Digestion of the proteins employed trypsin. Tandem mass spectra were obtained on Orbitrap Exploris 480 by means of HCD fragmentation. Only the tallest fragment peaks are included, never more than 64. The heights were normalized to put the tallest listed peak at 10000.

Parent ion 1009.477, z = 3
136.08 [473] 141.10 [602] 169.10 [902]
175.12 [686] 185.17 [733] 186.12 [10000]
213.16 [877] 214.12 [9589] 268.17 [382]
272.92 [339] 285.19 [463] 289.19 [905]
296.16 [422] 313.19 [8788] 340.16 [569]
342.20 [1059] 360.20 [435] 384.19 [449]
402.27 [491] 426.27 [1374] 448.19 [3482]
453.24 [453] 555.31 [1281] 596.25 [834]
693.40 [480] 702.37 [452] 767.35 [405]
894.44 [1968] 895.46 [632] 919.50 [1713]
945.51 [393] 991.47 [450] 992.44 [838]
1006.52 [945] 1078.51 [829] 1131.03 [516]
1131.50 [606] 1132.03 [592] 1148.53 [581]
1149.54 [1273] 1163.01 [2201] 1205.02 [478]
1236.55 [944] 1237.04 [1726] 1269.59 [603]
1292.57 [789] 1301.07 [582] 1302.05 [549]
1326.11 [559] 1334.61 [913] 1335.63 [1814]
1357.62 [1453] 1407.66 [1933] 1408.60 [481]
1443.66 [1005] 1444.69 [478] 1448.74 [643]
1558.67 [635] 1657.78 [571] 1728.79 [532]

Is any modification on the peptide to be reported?
Yes; oxidation on M9 and carbamidomethylation on C15.

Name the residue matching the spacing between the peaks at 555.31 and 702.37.
gap=147.06; residue=phenylalanine (F); residue mass=147.07

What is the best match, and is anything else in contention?
NVVIEFPSM(+15.99)QHAVDC(+57.02)YNSPEYQIAAK
How sure: confident, 99%

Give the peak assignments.
289.19 is y3 | 402.27 is y4 | 693.40 is y6 | 919.50 is y8 | 1006.52 is y9 | 1443.66 is y12 | 1558.67 is y13 | 1657.78 is y14 | 1728.79 is y15 | 1163.01 is y20^2+ | 1236.55 is y21^2+ | 1301.07 is y22^2+ | 1357.62 is y23^2+ | 214.12 is b2 | 313.19 is b3 | 426.27 is b4 | 555.31 is b5 | 702.37 is b6 | 1292.57 is y22-NH3^2+ | 296.16 is b3-NH3 | 186.12 is a2 | 285.19 is a3 | 185.17 is int. VI-CO | 213.16 is int. VI | 342.20 is int. VIE | 136.08 is Y immonium | 1237.04 is y21^2+ M+1

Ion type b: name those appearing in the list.
b2, b3, b4, b5 and b6.